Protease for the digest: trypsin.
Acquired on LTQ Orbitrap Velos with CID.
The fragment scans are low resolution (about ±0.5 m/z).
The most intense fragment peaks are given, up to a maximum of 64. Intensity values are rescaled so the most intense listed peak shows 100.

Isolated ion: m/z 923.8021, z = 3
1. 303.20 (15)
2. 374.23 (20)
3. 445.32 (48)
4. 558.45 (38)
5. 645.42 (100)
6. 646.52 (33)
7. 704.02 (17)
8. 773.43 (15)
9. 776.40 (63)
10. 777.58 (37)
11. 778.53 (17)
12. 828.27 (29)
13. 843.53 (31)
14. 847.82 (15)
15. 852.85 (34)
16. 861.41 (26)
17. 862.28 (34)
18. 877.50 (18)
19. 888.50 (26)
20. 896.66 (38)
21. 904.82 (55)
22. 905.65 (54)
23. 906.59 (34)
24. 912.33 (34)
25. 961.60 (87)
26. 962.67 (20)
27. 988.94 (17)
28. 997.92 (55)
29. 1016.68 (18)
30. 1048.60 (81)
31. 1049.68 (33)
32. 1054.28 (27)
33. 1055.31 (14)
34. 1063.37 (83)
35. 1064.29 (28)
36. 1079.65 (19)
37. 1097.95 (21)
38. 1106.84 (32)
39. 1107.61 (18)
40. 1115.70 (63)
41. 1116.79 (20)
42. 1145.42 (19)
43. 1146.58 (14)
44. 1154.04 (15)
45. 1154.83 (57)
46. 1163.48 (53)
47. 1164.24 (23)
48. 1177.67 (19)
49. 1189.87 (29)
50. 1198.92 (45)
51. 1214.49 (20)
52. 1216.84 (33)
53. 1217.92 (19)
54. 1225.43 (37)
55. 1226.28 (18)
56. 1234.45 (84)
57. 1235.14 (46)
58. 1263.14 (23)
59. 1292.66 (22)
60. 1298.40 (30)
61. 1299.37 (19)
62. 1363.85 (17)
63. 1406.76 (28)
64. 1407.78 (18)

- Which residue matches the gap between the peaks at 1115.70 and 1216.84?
  Observed difference: 101.14. Matching residue: threonine (T). Residue mass: 101.05.

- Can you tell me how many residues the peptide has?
  Length: 26 residues.

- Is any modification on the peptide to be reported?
  The answer is no.

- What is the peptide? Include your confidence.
  1) KLTPLTAYQVTFNDESGQMSIAAGAR | secure

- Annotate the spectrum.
  303.20 = y3 | 374.23 = y4 | 445.32 = y5 | 558.45 = y6 | 645.42 = y7 | 646.52 = y7 isotope | 704.02 = y14^2+ | 776.40 = y8 | 828.27 = y16^2+ | 861.41 = b15^2+ | 877.50 = y17^2+ | 888.50 = b8 | 961.60 = y10 | 962.67 = y10 isotope | 997.92 = b18^2+ | 1016.68 = b9 | 1048.60 = y11 | 1049.68 = y11 isotope | 1054.28 = b19-18^2+ | 1063.37 = b19^2+ | 1106.84 = b20^2+ | 1115.70 = b10 | 1116.79 = b10 isotope | 1163.48 = b21^2+ | 1177.67 = y12 | 1189.87 = b22-18^2+ | 1198.92 = b22^2+ | 1214.49 = y23^2+ | 1216.84 = b11 | 1217.92 = b11 isotope | 1234.45 = b23^2+ | 1292.66 = y13 | 1298.40 = b25^2+ | 1363.85 = b12 | 1406.76 = y14 | 1407.78 = y14 isotope

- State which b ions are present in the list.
  b8, b9, b10, b11, b12, b15, b18, b19, b20, b21, b22, b23 and b25.